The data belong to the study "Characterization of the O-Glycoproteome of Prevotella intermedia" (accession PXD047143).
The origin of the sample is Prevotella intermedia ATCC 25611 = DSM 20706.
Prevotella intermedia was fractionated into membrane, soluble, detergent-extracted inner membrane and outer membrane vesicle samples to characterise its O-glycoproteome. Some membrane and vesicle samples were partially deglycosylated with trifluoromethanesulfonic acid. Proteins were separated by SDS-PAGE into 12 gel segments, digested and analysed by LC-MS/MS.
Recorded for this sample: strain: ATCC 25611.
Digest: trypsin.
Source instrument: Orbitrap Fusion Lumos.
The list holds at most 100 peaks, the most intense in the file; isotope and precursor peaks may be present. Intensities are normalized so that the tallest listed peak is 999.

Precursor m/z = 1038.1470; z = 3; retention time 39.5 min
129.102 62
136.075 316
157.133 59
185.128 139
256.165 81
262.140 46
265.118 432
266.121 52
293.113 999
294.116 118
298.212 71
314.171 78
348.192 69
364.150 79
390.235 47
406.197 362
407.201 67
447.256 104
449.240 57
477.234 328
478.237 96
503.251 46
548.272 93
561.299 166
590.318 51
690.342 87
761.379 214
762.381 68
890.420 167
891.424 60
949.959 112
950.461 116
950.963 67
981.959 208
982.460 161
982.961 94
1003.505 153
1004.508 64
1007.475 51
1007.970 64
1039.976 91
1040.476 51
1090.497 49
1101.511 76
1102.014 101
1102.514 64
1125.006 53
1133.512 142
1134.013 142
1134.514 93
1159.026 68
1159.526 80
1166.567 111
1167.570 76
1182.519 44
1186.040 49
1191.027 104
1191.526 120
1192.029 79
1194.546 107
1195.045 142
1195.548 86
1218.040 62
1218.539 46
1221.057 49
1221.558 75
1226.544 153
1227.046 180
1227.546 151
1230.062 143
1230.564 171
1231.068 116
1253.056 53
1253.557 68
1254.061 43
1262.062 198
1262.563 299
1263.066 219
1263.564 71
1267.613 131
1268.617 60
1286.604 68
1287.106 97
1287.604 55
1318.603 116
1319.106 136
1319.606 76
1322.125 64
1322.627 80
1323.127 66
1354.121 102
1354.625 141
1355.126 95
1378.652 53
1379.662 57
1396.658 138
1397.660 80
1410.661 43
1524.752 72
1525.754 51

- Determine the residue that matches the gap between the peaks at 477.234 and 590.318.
  gap=113.084; residue=leucine or isoleucine (L/I); residue mass=113.084

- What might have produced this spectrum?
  {"YEIALAADSTN(deam)GFSM(ox)KETYLEAENGKDK": 0.98}

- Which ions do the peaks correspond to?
  y1-18 129.102, immonium Y 136.075, internal IA-28 157.133, internal IA 185.128, internal ALA 256.165, y2 262.140, a2 265.118, a2 isotope 266.121, b2 293.113, b2 isotope 294.116, internal IAL 298.212, internal EIA 314.171, y3 390.235, b3 406.197, b3 isotope 407.201, y4 447.256, a4 449.240, b4 477.234, b4 isotope 478.237, y5 561.299, b5 590.318, y6 690.342, y7 761.379, y7 isotope 762.381, y8 890.420, y8 isotope 891.424, y17-64^2 949.959, y17-64^2 isotope 950.461, y17-64^2 2nd isotope 950.963, y17^2 981.959, y17^2 isotope 982.460, y17^2 2nd isotope 982.961, y9 1003.505, y9 isotope 1004.508, y20-64^2 1101.511, y20-64^2 isotope 1102.014, y20-64^2 2nd isotope 1102.514, y20-17^2 1125.006, y20^2 1133.512, y20^2 isotope 1134.013, y20^2 2nd isotope 1134.514, y21-64^2 1159.026, y21-64^2 isotope 1159.526, y10 1166.567, y10 isotope 1167.570, y21-17^2 1182.519, y21^2 1191.027, y21^2 isotope 1191.526, y21^2 2nd isotope 1192.029, y22-64^2 1194.546, y22-64^2 isotope 1195.045, y22-64^2 2nd isotope 1195.548, y22^2 1226.544, y22^2 isotope 1227.046, y22^2 2nd isotope 1227.546, y23-64^2 1230.062, y23-64^2 isotope 1230.564, y23-64^2 2nd isotope 1231.068, y23-18^2 1253.056, y23-18^2 isotope 1253.557, y23-18^2 2nd isotope 1254.061, y23^2 1262.062, y23^2 isotope 1262.563, y23^2 2nd isotope 1263.066, y23^2 3rd isotope 1263.564, y11 1267.613, y11 isotope 1268.617, y24-64^2 1286.604, y24-64^2 isotope 1287.106, y24-64^2 2nd isotope 1287.604, y24^2 1318.603, y24^2 isotope 1319.106, y24^2 2nd isotope 1319.606, y25-64^2 1322.125, y25-64^2 isotope 1322.627, y25-64^2 2nd isotope 1323.127, y25^2 1354.121, y25^2 isotope 1354.625, y25^2 2nd isotope 1355.126, y12-18 1378.652, y12-18 isotope 1379.662, y12 1396.658, y12 isotope 1397.660, y26^2 1410.661, y13 1524.752, y13 isotope 1525.754

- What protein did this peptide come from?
  Copper resistance protein NlpE (CTI18_00645, A0A2G8I944), residues 58 to 85 (shared; other genes: 5).

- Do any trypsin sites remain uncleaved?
  2, on the C-terminal side of K16 and K26.